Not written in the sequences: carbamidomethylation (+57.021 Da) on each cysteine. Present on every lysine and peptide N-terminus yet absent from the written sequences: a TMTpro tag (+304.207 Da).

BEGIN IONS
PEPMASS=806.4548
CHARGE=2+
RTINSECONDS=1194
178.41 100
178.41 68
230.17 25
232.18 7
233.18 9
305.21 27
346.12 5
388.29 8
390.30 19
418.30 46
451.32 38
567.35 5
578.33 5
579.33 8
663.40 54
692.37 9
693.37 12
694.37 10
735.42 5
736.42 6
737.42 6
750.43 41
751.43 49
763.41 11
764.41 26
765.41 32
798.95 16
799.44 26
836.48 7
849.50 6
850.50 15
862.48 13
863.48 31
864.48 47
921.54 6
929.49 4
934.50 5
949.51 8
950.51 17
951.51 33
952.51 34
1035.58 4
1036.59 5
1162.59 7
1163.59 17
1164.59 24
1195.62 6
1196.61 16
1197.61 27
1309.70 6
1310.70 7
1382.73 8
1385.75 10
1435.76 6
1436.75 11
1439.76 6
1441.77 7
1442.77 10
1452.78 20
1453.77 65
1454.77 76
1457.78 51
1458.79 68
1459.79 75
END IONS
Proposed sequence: ICNAVSPDK
Confidence in the match: 99%
Calculated mass: 1610.8947 Da
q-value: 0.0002
Source protein: Bifunctional methylenetetrahydrofolate dehydrogenase/cyclohydrolase, mitochondrial (MTHFD2, P13995)
Position in protein: 144-152
Species: Homo sapiens
Observed mass: 1610.895 Da
Order not fixed by the main ion series: P7-D8
Ions assigned:
663.40,y3
418.30,b1
750.43,y4
451.32,y1
305.21,intact tag
390.30,a1
862.48,b5
763.41,b4
692.37,b3
949.51,b6
849.50,y5
578.33,b2
735.42,a4

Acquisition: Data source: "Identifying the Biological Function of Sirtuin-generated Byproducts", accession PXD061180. Sampled organism(s): Homo sapiens. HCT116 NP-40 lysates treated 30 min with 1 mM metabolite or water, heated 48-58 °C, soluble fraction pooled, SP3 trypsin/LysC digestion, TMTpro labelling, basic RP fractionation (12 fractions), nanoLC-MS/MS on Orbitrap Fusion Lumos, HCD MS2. Sample details: strain: HCT116; material: cell lysate; extract: soluble fraction after 48-58 °C heat gradient; multiplexed treatments: water control, O-acetyl-ADP-ribose, ADP-ribose, nicotinamide, NAD, AMP (1 mM each). The protein sample was treated with trypsin for digestion. MS/MS on Orbitrap Fusion Lumos, fragmentation by HCD.